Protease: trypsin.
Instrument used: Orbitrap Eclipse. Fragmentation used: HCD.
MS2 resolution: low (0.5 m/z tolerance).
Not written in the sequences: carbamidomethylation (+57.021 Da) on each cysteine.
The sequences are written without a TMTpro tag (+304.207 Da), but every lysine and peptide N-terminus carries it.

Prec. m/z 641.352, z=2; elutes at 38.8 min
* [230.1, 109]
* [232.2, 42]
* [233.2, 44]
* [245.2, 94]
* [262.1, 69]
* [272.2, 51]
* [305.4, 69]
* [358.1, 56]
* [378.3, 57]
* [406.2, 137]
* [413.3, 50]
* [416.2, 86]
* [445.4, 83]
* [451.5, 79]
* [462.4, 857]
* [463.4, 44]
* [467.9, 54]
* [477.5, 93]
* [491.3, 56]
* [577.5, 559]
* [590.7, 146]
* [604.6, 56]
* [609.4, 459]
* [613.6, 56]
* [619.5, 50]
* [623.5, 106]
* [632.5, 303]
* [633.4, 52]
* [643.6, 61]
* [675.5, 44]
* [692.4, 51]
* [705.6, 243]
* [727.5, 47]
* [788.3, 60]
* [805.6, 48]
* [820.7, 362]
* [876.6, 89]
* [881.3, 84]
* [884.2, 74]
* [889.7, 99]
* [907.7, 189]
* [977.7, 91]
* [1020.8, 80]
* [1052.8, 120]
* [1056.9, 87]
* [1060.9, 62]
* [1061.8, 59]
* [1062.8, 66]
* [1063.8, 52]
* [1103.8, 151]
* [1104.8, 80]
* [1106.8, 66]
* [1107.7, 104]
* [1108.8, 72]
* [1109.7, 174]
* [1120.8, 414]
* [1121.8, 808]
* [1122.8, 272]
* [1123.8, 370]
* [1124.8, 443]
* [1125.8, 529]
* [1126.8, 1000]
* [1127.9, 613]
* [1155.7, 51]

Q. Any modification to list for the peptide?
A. No reportable modification.

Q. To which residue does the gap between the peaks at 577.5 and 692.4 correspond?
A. Gap 114.9: aspartate (D), residue mass 115.0.

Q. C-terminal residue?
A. It is arginine (R).

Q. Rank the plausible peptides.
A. TAIDDSLSR
Estimated probability: 0.99

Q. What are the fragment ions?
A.
- 462.4: y(4)
- 577.5: y(5)
- 820.7: b(5)
- 632.5: p-H2O 2+
- 705.6: b(4)
- 907.7: b(6)
- 590.7: b(3)
- 406.2: b(1)
- 1107.7: b(8)
- 889.7: b(6)-H2O
- 245.2: y(2)-NH3
- 477.5: b(2)
- 876.6: y(8)
- 445.4: y(4)-NH3
- 1020.8: b(7)
- 1108.8: b(8) iso1
- 378.3: a(1)
- 692.4: y(6)
- 805.6: y(7)
- 675.5: y(6)-NH3
- 463.4: y(4) iso1

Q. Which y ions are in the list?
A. y4, y5, y6, y7 and y8.

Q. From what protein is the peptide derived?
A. Exophilin-5 (Exph5, Q0VAV2), residues 1366 to 1374.

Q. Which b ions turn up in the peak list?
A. b1, b2, b3, b4, b5, b6, b7 and b8.